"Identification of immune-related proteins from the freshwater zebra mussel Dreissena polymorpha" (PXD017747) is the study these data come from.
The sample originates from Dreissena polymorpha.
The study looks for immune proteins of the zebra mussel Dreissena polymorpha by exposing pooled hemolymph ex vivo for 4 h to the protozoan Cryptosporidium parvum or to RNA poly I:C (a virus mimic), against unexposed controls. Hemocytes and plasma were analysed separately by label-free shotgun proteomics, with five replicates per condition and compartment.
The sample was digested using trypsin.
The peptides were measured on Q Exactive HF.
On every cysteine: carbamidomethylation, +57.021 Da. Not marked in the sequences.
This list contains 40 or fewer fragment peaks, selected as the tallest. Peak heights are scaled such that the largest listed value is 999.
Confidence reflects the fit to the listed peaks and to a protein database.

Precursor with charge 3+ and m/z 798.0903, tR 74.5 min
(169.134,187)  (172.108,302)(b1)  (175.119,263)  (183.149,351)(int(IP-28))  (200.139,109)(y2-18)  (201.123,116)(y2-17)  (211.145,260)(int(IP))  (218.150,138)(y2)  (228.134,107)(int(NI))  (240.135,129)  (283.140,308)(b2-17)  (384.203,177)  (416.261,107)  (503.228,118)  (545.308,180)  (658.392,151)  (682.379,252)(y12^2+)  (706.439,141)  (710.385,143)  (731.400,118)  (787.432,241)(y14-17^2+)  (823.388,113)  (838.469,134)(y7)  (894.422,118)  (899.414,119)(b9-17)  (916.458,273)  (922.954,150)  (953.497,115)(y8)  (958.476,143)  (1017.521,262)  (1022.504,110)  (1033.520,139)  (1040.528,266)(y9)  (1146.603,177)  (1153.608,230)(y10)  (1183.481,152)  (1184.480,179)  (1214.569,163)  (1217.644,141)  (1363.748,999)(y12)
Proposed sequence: [+43.0058]-KQGGLGSMNIPILSDKTYDIAK, probability 0.35; something unlisted, probability 0.65
Measured neutral mass: 2391.249 Da